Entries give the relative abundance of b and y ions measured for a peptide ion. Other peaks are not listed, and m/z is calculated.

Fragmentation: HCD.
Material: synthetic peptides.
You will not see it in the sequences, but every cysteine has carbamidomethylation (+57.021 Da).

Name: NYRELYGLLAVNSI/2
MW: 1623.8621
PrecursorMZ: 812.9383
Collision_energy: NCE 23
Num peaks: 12
333.177 274 y3
432.245 181 y4
503.282 164 y5
561.801 178 b9 2+
597.319 470 b10 2+
646.854 289 b11 2+
747.391 999 b13 2+
839.405 155 b6
1009.510 174 b8
1122.594 288 b9
1193.631 287 b10
1292.700 474 b11

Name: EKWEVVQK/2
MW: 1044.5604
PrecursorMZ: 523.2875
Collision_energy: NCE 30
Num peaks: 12
147.113 509 y1
258.145 258 b2
275.171 198 y2
374.240 185 y3
386.205 69 b6 2+
394.719 101 y6 2+
444.224 124 b3
458.766 284 y7 2+
473.308 178 y4
602.351 279 y5
771.404 111 b6
788.430 999 y6

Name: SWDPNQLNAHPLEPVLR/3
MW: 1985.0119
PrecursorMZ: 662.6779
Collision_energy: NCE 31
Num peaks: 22
175.119 133 y1
274.119 602 b2
288.203 23 y2
387.271 14 y3
389.146 242 b3
412.255 100 y7 2+
480.785 49 y8 2+
484.324 316 y4
573.325 60 y10 2+
613.367 83 y5
629.867 127 y11 2+
693.896 97 y12 2+
726.451 43 y6
750.918 176 y13 2+
799.444 999 y14 2+
823.504 909 y7
856.958 350 y15 2+
960.562 316 y8
1031.600 112 y9
1145.643 152 y10
1258.727 62 y11
1386.785 13 y12

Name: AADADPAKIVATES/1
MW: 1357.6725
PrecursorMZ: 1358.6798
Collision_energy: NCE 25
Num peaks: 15
444.173 64 b5
541.225 28 b6
612.262 154 b7
740.357 247 b8
747.425 124 y7
818.462 25 y8
853.441 821 b9
915.515 999 y9
952.510 866 b10
1023.547 503 b11
1030.542 54 y10
1101.579 256 y11
1124.595 274 b12
1216.606 29 y12
1253.637 495 b13

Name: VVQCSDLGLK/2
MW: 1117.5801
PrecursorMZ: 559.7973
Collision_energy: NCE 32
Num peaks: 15
147.113 206 y1
199.144 551 b2
260.197 77 y2
317.218 338 y3
327.203 140 b3
396.700 42 y7 2+
430.302 395 y4
460.729 269 y8 2+
487.233 11 b4
510.263 99 y9 2+
545.329 137 y5
632.361 502 y6
792.392 999 y7
920.451 995 y8
1019.519 152 y9

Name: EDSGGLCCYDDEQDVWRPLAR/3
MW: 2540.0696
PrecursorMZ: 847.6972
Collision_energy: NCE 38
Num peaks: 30
175.119 714 y1
245.077 263 b2
246.156 108 y2
306.701 33 y5 2+
332.109 25 b3
359.240 34 y3
389.130 14 b4
399.740 66 y6 2+
446.152 91 b5
449.275 830 y7 2+
456.293 999 y4
506.788 92 y8 2+
559.236 28 b6
570.817 236 y9 2+
612.394 36 y5
635.339 748 y10 2+
692.852 619 y11 2+
750.365 325 y12 2+
798.473 39 y6
831.897 332 y13 2+
897.542 144 y7
911.912 338 y14 2+
991.928 337 y15 2+
1012.569 18 y8
1048.470 54 y16 2+
1076.981 48 y17 2+
1105.491 38 y18 2+
1149.007 35 y19 2+
1269.670 11 y10
1384.697 13 y11